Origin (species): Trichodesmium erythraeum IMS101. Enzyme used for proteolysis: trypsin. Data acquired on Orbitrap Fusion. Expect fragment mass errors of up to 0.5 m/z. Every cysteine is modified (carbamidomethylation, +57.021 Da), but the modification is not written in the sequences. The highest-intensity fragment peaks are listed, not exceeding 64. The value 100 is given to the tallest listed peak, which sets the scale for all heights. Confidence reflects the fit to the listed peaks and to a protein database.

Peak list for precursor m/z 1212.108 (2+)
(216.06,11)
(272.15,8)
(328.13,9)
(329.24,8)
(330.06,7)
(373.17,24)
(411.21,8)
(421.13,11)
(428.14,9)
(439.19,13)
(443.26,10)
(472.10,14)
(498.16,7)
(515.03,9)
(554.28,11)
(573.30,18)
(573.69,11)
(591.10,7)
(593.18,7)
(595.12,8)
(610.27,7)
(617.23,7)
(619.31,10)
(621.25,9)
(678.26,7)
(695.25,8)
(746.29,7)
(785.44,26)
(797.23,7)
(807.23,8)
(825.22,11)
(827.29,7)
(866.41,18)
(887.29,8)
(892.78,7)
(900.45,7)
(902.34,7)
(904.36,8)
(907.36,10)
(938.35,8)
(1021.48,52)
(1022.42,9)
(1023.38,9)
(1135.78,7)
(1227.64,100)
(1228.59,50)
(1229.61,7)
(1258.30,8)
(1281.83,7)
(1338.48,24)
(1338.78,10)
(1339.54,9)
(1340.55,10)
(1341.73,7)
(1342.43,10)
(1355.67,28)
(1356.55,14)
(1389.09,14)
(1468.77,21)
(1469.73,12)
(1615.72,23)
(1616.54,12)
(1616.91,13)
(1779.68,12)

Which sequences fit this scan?
1. ISDNSQYFIQPTEDLVTVTPR [confident, 99%]

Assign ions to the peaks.
1227.64 → y(11)
1228.59 → y(11) M+1
1355.67 → y(12)
785.44 → y(7)
373.17 → y(3)
1615.72 → y(14)
1468.77 → y(13)
573.30 → y(5)
1356.55 → y(12) M+1
1469.73 → y(13) M+1
1616.54 → y(14) M+1
272.15 → y(2)
938.35 → b(8)-NH3
617.23 → a(6)
900.45 → y(8)
678.26 → y(12)^2

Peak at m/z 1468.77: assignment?
That peak, m/z 1468.77, is y(13): the last 13 residues (IQPTEDLVTVTPR), charge 1+.

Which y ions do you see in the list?
y2, y3, y5, y7, y8, y11, y12, y13 and y14.

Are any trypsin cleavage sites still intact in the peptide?
Zero missed sites.

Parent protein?
Uncharacterized protein (Tery_3870, Q10XW5), residues 77 to 97.